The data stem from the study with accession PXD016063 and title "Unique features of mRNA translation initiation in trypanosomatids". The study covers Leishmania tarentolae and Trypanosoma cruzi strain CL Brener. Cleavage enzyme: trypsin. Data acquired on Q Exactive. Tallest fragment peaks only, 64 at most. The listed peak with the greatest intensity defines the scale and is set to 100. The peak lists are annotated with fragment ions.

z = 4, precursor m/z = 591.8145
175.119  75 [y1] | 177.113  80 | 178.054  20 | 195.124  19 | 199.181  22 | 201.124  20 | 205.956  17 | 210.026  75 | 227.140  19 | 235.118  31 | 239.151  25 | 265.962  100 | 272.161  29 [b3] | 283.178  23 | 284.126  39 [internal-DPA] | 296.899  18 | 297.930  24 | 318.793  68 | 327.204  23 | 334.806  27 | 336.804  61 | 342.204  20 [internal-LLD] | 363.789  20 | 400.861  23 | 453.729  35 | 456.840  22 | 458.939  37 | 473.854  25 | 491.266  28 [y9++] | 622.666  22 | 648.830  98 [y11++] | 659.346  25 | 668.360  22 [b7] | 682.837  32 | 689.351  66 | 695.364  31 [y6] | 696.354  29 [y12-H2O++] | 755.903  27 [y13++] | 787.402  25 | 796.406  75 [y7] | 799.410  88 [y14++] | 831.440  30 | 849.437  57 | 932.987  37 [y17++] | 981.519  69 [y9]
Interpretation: SALLDPAVSTLWEGKTGPTQHR - 0.90
Intensity explained: 38%
Bonds covered: 10 of 21
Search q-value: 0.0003
Stretches of unproven order: S1-L3, L4-D5, P6-A7, T10-L11, W12-E13, G14-K15, G17-H21